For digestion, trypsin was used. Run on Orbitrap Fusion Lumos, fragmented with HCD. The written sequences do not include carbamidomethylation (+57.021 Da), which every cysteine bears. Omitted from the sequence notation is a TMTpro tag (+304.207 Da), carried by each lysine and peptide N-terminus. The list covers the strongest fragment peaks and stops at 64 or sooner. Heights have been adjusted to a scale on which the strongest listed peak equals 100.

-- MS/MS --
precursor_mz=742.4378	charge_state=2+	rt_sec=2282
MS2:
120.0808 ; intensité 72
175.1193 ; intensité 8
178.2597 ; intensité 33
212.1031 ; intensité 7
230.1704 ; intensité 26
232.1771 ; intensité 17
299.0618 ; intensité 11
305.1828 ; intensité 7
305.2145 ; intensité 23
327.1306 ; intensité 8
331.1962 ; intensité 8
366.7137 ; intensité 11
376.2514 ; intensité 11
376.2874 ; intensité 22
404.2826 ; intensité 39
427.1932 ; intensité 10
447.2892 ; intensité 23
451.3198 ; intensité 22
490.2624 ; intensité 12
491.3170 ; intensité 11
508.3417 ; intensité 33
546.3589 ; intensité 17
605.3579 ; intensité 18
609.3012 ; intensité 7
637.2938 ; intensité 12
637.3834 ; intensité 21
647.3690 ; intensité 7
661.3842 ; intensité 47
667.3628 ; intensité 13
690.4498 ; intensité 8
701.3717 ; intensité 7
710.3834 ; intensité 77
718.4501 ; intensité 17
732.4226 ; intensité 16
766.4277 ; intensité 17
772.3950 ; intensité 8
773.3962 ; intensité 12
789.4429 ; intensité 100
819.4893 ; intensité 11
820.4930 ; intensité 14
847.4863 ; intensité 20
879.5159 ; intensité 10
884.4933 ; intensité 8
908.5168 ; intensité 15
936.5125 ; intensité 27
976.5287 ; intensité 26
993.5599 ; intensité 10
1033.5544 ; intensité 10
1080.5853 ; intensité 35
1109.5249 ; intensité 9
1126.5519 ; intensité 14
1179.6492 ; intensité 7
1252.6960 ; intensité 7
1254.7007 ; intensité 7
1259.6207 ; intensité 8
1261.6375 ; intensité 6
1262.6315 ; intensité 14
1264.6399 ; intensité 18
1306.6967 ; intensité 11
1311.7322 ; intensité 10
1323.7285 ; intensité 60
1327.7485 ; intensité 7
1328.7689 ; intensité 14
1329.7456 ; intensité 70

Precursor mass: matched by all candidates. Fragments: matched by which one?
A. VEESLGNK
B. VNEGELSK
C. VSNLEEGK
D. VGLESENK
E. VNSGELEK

C, that is, VSNLEEGK. Matching the b and y ions to the spectrum gives 4 for A, 5 for B, 14 for C, 4 for D and 6 for E.

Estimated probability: 0.99
Matched peaks: 451.3198 y1 +K, 508.3417 y2 +G, 637.3834 y3 +E, 766.4277 y4 +E, 879.5159 y5 +L, 993.5599 y6 +N, 1080.5853 y7 +S, 404.2826 b1 +V, 491.3170 b2 +S, 605.3579 b3 +N, 718.4501 b4 +L, 847.4863 b5 +E, 976.5287 b6 +E, 1033.5544 b7 +G, 376.2874 a1, 690.4498 a4, 819.4893 a5, 305.2145 tag ion